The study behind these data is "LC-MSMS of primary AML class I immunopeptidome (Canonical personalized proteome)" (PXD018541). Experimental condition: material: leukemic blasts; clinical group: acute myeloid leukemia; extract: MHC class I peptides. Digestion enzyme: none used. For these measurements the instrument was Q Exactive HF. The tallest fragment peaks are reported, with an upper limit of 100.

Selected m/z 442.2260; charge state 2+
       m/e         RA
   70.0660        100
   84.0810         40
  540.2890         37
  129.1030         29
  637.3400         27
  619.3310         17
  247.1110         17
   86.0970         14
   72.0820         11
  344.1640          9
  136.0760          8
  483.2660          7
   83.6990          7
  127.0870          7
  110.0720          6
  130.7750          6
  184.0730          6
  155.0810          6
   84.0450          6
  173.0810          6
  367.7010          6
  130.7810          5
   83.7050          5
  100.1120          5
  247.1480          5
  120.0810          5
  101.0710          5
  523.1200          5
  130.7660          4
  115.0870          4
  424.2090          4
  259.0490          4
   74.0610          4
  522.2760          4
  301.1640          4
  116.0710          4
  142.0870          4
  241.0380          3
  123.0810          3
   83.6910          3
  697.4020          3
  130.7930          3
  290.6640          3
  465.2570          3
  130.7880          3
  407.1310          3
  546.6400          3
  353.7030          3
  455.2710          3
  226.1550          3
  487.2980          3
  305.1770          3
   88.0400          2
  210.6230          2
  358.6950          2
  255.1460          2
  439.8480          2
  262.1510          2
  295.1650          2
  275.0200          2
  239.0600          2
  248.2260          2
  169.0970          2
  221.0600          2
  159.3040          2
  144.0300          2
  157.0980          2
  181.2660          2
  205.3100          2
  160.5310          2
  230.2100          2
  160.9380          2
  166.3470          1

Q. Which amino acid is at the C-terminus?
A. Residue: proline (P).

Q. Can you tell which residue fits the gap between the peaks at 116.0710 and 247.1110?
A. Subtraction gives 131.0400, which matches the residue mass of methionine (M) (131.0405).

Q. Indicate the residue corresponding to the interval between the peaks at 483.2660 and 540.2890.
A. A residue mass of 57.0215, that of glycine (G), matches the observed gap of 57.0230.

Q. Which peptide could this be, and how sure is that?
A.
1. APASRGPMP, probable, 85%
2. APARSGPMP, unlikely, 10%

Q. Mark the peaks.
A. [(70.0660, "P immonium"), (540.2890, "b6"), (637.3400, "b7"), (619.3310, "b7-H2O"), (247.1110, "y2"), (344.1640, "y3"), (483.2660, "b5"), (127.0870, "internal GP-CO"), (155.0810, "internal GP"), (522.2760, "b6-H2O"), (301.1640, "internal SRG"), (116.0710, "y1"), (465.2570, "b5-H2O"), (455.2710, "a5"), (169.0970, "b2")]

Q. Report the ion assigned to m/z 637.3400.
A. Identity of m/z 637.3400: b7 - the first 7 residues (APASRGP), charge 1+.